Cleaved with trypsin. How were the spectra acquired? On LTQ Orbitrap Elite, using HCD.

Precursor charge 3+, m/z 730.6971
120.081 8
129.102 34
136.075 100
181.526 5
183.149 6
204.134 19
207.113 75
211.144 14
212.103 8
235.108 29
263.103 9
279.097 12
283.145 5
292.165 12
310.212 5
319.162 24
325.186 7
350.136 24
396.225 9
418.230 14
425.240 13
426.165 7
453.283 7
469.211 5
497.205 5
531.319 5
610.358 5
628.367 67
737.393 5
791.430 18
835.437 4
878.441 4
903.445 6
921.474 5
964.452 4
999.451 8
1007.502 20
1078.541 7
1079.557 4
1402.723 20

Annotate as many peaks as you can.
204.13,y2+
319.16,y3+
418.23,y4+
531.32,y5+
628.37,y6+
791.43,y7+
1007.50,y9+
1078.54,y10+
1402.72,y13+
235.11,b2+
350.14,b3+
497.21,b4+
999.45,b8+
129.10,y1-H2O+
610.36,y6-H2O+
903.45,y8-NH3+
207.11,a2+
469.21,a4+
183.15,int. PL-CO
211.14,int. PL
212.10,int. PN
263.10,int. DF
279.10,int. YD
292.17,int. YK
310.21,int. PLV
325.19,int. PNL
396.23,int. PNLA
425.24,int. PLVD
426.17,int. YDF
453.28,int. KPNL
120.08,Imm-F
136.08,Imm-Y

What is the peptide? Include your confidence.
AYDFYKPNLASEYPLVDGK
Reliability: near certain, 99%

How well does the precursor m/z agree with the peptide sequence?
Since the calculated m/z is 730.6966, the error works out to +0.6 ppm.

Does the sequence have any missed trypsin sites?
No.

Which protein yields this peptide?
Hydroxymethylglutaryl-CoA synthase, mitochondrial (Hmgcs2, P54869), residues 238 to 256.

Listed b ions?
b2, b3, b4 and b8.